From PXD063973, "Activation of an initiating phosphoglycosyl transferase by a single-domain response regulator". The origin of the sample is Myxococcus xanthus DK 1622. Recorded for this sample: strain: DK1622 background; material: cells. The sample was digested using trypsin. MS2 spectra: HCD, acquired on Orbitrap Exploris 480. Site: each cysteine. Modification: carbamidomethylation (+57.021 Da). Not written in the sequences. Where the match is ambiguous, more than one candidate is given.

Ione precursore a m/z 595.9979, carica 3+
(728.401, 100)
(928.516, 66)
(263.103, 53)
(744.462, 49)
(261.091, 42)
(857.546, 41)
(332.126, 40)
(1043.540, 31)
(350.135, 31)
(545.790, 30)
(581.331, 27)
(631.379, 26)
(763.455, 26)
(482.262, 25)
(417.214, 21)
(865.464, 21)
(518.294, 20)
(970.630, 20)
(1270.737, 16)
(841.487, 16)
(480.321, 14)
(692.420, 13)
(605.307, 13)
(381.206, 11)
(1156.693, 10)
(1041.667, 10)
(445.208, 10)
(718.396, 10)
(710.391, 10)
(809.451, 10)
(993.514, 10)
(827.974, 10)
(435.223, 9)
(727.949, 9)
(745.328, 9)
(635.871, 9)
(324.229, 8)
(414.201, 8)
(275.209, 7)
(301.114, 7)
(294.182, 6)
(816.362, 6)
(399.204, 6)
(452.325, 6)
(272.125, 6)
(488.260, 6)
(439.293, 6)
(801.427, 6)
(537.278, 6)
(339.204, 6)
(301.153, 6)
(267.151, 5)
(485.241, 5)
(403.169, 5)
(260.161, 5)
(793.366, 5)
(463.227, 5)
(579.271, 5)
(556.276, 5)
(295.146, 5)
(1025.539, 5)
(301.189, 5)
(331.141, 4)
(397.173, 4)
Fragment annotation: 744.462 is y6, 261.091 is b2, 857.546 is y7, 332.126 is b3, 631.379 is y5, 763.455 is y14²⁺, 518.294 is y4, 970.630 is y8, 1270.737 is y11, 692.420 is y12²⁺, 1156.693 is y10, 1041.667 is y9, 827.974 is y15²⁺, 745.328 is b7, 635.871 is y11²⁺, 414.201 is int. ALND, 275.209 is y2, 301.114 is int. NDA, 816.362 is b8, 272.125 is int. EAA, 403.169 is b4
Ranked matches: {"MEAALNDALILINEKK": "very strong"}
Elemental formula: C78H136N20O25S | Calculated mass: 1784.9706 Da | Precursor error: +0.7 ppm | Bond coverage: 13 of 15 | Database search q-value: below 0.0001 | Source protein: Chaperonin GroEL 2 (groEL2, Q1D2S1) | Position in protein: 210-225 | Species: Myxococcus xanthus | Order not fixed by the main ion series: N13-E14